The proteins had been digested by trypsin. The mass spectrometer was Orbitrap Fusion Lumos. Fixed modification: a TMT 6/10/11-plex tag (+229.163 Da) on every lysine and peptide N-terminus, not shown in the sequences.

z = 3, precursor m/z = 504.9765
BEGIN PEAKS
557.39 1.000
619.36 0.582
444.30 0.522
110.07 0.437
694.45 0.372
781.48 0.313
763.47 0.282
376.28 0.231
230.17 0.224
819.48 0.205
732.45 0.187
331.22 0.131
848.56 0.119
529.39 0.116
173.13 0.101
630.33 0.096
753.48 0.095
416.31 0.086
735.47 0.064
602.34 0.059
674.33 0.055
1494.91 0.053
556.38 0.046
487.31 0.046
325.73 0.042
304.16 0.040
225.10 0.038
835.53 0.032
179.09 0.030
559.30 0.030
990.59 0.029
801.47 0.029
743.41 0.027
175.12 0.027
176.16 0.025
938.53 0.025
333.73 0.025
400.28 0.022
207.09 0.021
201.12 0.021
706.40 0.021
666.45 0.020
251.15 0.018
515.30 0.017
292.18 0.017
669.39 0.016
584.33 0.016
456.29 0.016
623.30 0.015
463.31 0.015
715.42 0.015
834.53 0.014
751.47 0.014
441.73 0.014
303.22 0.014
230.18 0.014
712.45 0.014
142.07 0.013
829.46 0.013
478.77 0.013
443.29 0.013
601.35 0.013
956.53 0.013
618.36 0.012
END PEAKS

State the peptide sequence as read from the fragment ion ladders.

Precursor (3+) at m/z 504.9765: neutral mass 1511.908 Da.

With water plus a proton (19.018) as the starting point, the y ladder from the C-terminus reads:
y1 376.28: +357.26 = K(+229.16)
y3 619.36: +243.08 = maybe D + Q, or E + N; order not shown
y4 732.45: +113.09 = L/I
y5 819.48: +87.03 = S
y6 956.53: +137.05 = H
The whole peptide (MH+) lies 556.38 above the last y ion, matching a stretch that the mass alone does not identify

b series (read from the N-terminus; start 1.007, a proton):
b1 331.22: +330.21 = T with the terminal +229.16
b2 444.30: +113.08 = L/I
b3 557.39: +113.09 = L/I
b4 694.45: +137.06 = H
b5 781.48: +87.03 = S

These singly charged ions give only part of the sequence: TLLHSL[243.08]K. Each L may be isoleucine.

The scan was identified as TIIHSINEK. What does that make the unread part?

Gap 243.08 -> NE (243.086)
Whole peptide: calculated 1511.908 Da, measured 1511.908.

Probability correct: 99%
Fragment ions:
- 376.28: y1
- 619.36: y3
- 732.45: y4
- 819.48: y5
- 956.53: y6
- 478.77: y6^2
- 331.22: b1
- 444.30: b2
- 557.39: b3
- 694.45: b4
- 781.48: b5
- 487.31: y2-18
- 601.35: y3-18
- 602.34: y3-17
- 715.42: y4-17
- 801.47: y5-18
- 938.53: y6-18
- 763.47: b5-18
- 990.59: b7-18
- 303.22: a1
- 416.31: a2
- 529.39: a3
- 666.45: a4
- 753.48: a5
- 173.13: internal SI-28
- 201.12: internal SI
- 207.09: internal HS-18
- 225.10: internal HS
- 251.15: internal IH
- 110.07: imm H
- 230.17: intact tag